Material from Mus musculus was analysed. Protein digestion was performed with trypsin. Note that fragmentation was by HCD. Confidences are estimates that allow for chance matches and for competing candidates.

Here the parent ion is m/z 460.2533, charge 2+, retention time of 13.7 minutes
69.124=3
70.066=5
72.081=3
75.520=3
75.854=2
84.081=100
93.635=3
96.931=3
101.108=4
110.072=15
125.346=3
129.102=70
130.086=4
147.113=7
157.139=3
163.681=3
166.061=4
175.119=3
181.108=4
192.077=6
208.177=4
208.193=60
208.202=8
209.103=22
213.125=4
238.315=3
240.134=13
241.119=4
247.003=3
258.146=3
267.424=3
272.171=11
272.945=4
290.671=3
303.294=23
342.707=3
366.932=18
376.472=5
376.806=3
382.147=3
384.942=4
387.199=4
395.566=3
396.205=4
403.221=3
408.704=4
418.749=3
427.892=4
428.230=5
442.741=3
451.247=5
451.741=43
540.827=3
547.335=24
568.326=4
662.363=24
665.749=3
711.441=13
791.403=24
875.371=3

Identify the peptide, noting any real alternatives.
KEDFKPR
Reliability: good
Runners-up: -

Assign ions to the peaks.
imm. P (70.066), imm. K-17 (84.081), a1 (101.108), y1 (175.119), b2-18 (240.134), b2-17 (241.119), b2 (258.146), y2 (272.171), y6-18(2+) (387.199), y6(2+) (396.205), precursor-18(2+) (451.247), precursor-17(2+) (451.741), y4 (547.335), y5 (662.363), y6 (791.403)

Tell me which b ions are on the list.
b2.

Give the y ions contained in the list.
y1, y2, y4, y5 and y6.

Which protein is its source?
Death-inducer obliterator 1 (Dido1, Q8C9B9), residues 877 to 883.